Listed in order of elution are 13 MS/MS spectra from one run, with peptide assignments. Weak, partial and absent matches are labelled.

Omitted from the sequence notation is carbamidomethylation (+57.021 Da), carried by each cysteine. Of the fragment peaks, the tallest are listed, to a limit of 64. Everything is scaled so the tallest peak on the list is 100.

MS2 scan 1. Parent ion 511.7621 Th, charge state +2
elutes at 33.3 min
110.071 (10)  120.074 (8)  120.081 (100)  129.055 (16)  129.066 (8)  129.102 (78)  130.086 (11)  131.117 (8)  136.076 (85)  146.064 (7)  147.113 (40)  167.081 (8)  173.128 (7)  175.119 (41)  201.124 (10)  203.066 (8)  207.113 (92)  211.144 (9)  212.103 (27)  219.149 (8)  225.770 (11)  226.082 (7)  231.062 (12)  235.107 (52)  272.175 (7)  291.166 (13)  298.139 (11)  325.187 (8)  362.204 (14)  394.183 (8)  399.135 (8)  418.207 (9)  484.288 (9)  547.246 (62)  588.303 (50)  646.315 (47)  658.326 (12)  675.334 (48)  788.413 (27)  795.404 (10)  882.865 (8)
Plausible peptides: unassigned

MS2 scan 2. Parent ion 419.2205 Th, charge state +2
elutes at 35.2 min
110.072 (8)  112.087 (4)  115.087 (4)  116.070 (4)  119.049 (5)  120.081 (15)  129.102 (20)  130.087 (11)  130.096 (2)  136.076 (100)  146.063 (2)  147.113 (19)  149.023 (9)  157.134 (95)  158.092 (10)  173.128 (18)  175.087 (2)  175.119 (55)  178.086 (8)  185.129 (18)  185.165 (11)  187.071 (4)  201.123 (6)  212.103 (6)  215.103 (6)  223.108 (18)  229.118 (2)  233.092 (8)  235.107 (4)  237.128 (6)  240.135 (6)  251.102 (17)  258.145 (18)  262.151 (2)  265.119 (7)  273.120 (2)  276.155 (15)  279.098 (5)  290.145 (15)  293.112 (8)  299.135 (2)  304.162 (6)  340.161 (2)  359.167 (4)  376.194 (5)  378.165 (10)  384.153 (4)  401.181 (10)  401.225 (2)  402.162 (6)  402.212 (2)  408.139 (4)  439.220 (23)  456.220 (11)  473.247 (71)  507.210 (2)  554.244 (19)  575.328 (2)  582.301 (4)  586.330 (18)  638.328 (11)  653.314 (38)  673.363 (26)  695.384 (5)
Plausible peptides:
- AIVDYEK (0.90)
Modifications: none
Chemical formula: C38H60N8O13
Explained intensity: 50%
Cleavages seen: 5 of 6
Interpreted peaks:
m/z 136.08: imm. Y
m/z 157.13: a2
m/z 653.31: y5
m/z 439.22: y3
m/z 129.10: y1-H2O
m/z 554.24: y4
m/z 147.11: y1
m/z 185.13: b2
m/z 258.15: y2-H2O
m/z 251.10: internal DY-CO
m/z 276.16: y2
m/z 130.09: y1-NH3
m/z 378.17: internal VDY
m/z 293.11: internal YE
m/z 265.12: internal YE-CO
m/z 215.10: internal VD
m/z 279.10: internal DY
m/z 408.14: internal DYE
m/z 507.21: internal VDYE

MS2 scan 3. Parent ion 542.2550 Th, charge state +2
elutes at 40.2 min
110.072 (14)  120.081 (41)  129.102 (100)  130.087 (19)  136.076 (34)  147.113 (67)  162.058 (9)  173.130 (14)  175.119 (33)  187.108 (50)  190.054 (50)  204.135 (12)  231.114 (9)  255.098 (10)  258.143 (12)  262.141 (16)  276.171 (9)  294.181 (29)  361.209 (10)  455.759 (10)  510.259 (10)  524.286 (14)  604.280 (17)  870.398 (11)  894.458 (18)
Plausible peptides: no peptide assigned

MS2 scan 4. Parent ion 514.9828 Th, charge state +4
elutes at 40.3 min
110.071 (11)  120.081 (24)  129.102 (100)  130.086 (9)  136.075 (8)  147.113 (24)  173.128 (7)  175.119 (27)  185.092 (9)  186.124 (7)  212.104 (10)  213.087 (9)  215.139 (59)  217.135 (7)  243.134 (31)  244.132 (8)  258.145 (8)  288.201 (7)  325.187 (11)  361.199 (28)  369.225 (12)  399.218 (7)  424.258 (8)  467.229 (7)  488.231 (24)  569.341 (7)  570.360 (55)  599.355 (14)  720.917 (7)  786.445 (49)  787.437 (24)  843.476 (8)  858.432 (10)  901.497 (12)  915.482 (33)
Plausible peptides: no confident match

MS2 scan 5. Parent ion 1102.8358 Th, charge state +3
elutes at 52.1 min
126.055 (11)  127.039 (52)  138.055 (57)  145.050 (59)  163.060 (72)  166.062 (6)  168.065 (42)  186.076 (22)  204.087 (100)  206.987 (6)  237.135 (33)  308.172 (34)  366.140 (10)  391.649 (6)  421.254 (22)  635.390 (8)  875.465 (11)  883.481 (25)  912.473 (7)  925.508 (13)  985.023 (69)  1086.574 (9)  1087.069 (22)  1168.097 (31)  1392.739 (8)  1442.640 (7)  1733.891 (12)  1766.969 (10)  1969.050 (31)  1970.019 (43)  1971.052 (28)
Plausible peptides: no confident match

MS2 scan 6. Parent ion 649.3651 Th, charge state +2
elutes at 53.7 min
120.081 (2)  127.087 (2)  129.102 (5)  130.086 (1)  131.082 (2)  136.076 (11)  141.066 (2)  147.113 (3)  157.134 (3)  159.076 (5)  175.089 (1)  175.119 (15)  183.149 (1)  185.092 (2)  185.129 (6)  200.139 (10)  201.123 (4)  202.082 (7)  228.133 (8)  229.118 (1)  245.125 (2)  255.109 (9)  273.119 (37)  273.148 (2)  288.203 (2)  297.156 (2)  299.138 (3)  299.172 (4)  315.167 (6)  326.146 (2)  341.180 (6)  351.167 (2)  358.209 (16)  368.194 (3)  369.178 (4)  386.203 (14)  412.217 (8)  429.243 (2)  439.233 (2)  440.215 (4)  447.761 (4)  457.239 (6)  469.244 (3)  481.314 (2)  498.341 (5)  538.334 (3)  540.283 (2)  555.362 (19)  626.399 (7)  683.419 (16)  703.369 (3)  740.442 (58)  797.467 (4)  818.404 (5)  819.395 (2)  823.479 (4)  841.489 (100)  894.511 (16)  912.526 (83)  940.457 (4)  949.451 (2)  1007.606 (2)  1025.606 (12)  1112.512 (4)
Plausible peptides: unknown

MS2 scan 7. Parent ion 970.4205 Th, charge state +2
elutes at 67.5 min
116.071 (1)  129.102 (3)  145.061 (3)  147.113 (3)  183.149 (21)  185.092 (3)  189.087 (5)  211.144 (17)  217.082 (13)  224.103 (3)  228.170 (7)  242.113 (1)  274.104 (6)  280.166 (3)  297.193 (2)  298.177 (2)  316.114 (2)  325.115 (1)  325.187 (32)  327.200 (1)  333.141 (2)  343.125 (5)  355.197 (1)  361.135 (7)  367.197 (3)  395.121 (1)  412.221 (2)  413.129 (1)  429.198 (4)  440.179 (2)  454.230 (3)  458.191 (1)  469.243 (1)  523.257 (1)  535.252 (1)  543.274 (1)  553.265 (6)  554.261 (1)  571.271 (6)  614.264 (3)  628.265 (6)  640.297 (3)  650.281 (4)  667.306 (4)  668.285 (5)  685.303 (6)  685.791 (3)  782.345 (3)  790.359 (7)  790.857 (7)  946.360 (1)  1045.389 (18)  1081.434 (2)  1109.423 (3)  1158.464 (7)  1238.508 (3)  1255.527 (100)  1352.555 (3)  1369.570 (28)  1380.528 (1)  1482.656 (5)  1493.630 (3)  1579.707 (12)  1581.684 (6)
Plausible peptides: not identified

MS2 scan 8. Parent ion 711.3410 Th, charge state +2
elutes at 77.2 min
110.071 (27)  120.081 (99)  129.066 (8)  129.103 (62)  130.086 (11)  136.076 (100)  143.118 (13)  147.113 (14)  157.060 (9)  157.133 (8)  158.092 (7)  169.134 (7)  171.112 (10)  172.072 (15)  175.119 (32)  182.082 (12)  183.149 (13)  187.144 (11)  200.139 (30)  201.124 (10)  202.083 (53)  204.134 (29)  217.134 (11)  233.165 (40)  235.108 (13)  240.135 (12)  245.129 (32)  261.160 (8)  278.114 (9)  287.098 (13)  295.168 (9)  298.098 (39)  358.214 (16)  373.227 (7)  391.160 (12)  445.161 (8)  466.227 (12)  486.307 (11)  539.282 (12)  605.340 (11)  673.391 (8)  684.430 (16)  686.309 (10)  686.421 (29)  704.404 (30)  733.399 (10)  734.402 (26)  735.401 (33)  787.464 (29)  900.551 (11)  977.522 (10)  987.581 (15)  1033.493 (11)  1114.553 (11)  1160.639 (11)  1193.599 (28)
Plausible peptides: none found
Seems to contain ions of: NGDFSITPISLTR, 2+, precursor 710.88. Ions: b2 172.07, y1 175.12, b3 287.10, y6 686.42, y7 787.46, y8 900.55, y9 987.58

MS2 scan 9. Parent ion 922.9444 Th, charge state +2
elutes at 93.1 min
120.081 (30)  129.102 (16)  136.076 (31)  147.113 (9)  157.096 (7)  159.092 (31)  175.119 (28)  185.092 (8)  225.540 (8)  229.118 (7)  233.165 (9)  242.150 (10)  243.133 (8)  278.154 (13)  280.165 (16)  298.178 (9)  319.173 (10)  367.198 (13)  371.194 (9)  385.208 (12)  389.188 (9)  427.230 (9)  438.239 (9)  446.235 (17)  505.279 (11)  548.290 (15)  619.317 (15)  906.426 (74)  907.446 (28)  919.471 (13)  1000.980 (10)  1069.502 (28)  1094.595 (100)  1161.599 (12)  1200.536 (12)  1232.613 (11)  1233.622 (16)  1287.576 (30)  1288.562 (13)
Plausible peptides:
- FIPSLSMYPTFDVGDR (0.90)
Modifications: none
Chemical formula: C85H125N19O25S
Explained intensity: 43%
Cleavages seen: 6 of 15
Organism: Solanum lycopersicum
Interpreted peaks:
m/z 906.43: y8
m/z 136.08: imm. Y
m/z 1287.58: y11
m/z 120.08: imm. F
m/z 175.12: y1
m/z 1069.50: y9
m/z 446.24: y4
m/z 280.17: internal IPS-H2O
m/z 1200.54: y10
m/z 385.21: internal PSLS
m/z 427.23: b4-H2O
m/z 233.17: a2
m/z 298.18: internal IPS
Likely interfering peptide: GALEAAVAELNNSVVQMK, 2+, precursor 922.48. Ions: y1 147.11, b3 242.15, y2 278.15, b4 371.19, y4 505.28, y8 919.47, y10 1161.60

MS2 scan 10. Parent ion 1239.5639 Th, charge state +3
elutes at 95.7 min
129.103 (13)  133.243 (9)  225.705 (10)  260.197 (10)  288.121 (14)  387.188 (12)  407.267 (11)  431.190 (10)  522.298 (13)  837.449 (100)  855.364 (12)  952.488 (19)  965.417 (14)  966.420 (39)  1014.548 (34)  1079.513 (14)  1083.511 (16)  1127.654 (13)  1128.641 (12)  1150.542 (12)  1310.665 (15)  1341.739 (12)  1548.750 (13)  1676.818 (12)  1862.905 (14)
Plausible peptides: unidentified

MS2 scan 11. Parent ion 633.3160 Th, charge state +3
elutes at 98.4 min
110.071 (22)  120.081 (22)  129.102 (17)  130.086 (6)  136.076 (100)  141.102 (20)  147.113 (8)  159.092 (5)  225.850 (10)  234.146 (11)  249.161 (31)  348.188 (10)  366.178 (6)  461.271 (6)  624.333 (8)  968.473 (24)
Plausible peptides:
- YLDLHELFNEYINSK (0.90)
Modifications: none
Chemical formula: C88H128N20O27
Explained intensity: 81%
Cleavages seen: 5 of 14
Organism: Solanum lycopersicum
Interpreted peaks:
m/z 136.08: imm. Y
m/z 249.16: a2
m/z 120.08: imm. F
m/z 110.07: imm. H
m/z 129.10: y1-H2O
m/z 234.15: y2
m/z 348.19: y3
m/z 624.33: y5
m/z 147.11: y1
m/z 366.18: internal DLH
m/z 130.09: y1-NH3
m/z 461.27: y4

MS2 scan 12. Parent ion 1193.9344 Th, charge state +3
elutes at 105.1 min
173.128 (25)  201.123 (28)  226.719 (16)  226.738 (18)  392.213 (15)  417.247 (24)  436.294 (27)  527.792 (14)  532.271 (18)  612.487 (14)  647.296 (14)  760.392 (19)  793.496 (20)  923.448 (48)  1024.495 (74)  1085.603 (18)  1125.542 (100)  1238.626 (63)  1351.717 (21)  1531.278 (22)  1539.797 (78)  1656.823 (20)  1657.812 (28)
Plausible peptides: no reliable match

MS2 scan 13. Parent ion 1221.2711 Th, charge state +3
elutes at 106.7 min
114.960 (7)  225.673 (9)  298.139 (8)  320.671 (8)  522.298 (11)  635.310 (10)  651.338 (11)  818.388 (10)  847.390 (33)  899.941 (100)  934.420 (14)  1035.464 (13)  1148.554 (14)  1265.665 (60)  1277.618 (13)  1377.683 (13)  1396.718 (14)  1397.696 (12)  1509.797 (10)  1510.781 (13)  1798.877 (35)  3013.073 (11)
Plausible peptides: none found

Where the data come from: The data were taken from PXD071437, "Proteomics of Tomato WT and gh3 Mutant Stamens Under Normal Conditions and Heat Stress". Organism: Solanum lycopersicum. Protein digestion was performed with trypsin. The instrument used was Q Exactive.